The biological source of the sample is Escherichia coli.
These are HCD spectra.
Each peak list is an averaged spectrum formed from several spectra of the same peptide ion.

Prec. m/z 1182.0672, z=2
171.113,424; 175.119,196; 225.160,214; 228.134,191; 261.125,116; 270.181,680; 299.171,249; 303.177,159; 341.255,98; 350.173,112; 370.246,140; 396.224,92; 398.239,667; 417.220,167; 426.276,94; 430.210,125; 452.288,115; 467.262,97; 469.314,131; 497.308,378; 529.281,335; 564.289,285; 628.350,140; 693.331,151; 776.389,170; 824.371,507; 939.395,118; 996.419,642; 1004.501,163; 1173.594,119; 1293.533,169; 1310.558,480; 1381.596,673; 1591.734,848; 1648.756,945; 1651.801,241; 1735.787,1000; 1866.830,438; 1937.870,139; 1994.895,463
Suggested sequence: VAVVGAMSGPIAQWGDMEFNGAR
Estimated confidence: very strong
PTMs: none
Molecular formula: C103H159N29O31S2
Theoretical neutral mass: 2362.1198 Da
Share of listed intensity explained: 76%
Backbone bonds with an ion: 18 of 22
Protein match: Leucine-specific-binding protein (livK, P04816)
Location: 28-50
Order not shown by the fragments: V1-A2, P10-I11, Q13-W14, G21-A22
Fragment ions:
- 175.119: y1
- 303.177: y3
- 417.220: y4
- 564.289: y5
- 693.331: y6
- 824.371: y7
- 939.395: y8
- 996.419: y9
- 1310.558: y11
- 1381.596: y12
- 1591.734: y14
- 1648.756: y15
- 1735.787: y16
- 1866.830: y17
- 1937.870: y18
- 1994.895: y19
- 171.113: b2
- 270.181: b3
- 426.276: b5
- 497.308: b6
- 628.350: b7
- 1293.533: y11-NH3
- 469.314: a6
- 228.134: VGA internal